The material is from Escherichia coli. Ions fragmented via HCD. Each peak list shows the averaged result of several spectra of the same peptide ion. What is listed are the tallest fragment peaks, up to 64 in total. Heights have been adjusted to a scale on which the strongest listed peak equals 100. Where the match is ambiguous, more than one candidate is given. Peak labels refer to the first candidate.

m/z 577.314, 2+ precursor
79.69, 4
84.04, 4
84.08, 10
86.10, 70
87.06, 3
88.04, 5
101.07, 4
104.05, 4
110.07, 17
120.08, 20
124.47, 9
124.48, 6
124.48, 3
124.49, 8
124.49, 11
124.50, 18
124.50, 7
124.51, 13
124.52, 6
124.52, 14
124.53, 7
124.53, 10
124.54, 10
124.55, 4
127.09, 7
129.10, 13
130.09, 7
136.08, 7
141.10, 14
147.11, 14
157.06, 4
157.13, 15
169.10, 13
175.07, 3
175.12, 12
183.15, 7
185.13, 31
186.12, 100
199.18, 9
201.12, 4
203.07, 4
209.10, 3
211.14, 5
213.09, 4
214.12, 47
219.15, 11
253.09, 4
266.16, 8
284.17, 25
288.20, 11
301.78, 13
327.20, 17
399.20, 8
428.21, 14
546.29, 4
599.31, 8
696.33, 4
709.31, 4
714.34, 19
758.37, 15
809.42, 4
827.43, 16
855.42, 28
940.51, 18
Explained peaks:
147.11  y1
284.17  y2
399.20  y3
599.31  y5
714.34  y6
827.43  y7
940.51  y8
214.12  b2
327.20  b3
129.10  y1-H2O
130.09  y1-NH3
266.16  y2-H2O
696.33  y6-H2O
809.42  y7-H2O
87.06  a1
186.12  a2
201.12  int(TV)
253.09  int(DH)
84.08  immonium K-NH3
86.10  immonium L/I
88.04  immonium D
110.07  immonium H
Best candidate: NVLIDTVDHK [near certain, 99%]
Chemical formula: C50H84N14O17 | Calculated mass: 1152.6139 Da | Bonds covered: 7 of 9 | From protein: Anaerobic nitric oxide reductase flavorubredoxin (norV, Q46877) | Species: Escherichia coli | Stretches of unproven order: N1-V2, T6-V7